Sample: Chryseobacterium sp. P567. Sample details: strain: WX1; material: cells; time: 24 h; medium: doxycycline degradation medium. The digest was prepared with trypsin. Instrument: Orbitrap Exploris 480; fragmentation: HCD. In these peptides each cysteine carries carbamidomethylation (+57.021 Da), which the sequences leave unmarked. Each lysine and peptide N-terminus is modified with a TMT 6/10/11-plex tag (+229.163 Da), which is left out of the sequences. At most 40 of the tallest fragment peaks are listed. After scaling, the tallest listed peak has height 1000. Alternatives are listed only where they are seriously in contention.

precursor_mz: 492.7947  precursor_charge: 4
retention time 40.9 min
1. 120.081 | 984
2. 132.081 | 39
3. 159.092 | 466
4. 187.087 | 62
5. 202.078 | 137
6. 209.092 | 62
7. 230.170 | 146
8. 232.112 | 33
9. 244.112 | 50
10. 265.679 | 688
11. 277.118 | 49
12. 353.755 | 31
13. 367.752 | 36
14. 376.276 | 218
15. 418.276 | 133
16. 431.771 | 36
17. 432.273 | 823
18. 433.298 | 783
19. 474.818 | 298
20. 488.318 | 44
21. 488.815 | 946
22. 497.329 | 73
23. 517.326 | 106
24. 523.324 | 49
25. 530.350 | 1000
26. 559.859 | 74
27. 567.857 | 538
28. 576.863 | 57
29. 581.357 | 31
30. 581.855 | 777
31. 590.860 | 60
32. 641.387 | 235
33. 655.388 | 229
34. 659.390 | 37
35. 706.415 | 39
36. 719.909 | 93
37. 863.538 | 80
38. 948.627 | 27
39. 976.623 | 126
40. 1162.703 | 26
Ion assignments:
376.28: y1 +K
433.30: y2 +G
530.35: y3 +P
265.68: y3^2
659.39: y4 +E
367.75: b2^2 +KF
863.54: b3 +E
432.27: b3^2
976.62: b4 +L
488.82: b4^2
1162.70: b5 +W
581.86: b5^2
655.39: b6^2 +F
719.91: b7^2 +E
641.39: y4-18
948.63: a4
277.12: internal FE
120.08: imm. F
159.09: imm. W
230.17: whole tag
Proposed peptide: KFELWFEPGK, probability 99%
Mods: only the fixed ones | Molecular formula: C88[13C]12H149N16[15N]3O21 | Monoisotopic mass: 1967.1489 Da | Error: +0.4 ppm | Explained intensity: 80% | Stretches of unproven order: K1-F2